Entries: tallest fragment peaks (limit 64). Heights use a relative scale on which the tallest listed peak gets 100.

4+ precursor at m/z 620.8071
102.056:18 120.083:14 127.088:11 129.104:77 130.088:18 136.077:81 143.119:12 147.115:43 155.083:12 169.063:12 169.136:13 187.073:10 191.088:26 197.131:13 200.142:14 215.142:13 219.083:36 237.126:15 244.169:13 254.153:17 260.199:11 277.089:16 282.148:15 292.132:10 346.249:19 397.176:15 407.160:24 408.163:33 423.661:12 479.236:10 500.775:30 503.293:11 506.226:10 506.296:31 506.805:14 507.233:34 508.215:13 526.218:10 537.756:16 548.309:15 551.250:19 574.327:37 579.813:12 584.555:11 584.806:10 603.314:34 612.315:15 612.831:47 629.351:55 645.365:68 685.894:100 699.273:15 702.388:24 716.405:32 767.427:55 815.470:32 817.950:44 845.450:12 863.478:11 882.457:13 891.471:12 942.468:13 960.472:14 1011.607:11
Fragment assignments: 147.115 (y1) | 346.249 (y3) | 548.309 (y5) | 579.813 (y10²⁺) | 629.351 (y11²⁺) | 685.894 (y12²⁺) | 767.427 (y13²⁺) | 817.950 (y14²⁺) | 891.471 (y15²⁺) | 219.083 (b2) | 407.160 (b4) | 699.273 (b6) | 129.104 (y1-H2O) | 130.088 (y1-NH3) | 882.457 (y15-H2O²⁺) | 155.083 (b2-CH4SO) | 191.088 (a2) | 102.056 (immonium E) | 136.077 (immonium Y)
Rank 1: M[Oxidation]ATSYEM[Oxidation]TYIVRPDLESDAKK
Probability: 99%
Elemental formula: C106H170N26O38S2
Monoisotopic mass: 2479.1611 Da
Precursor mass error: +15.4 ppm
Bond coverage: 11 of 20
Residues whose order the peaks leave open: M1-A2, T3-S4, Y5-E6, R12-E16, S17-D18, A19-K20

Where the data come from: Conditions of this sample: material: bacterial cells; medium: meat simulation medium; time: exponential growth phase. The peptides result from digestion with trypsin. The mass spectrometer used was Q Exactive HF-X, with HCD as the fragmentation method.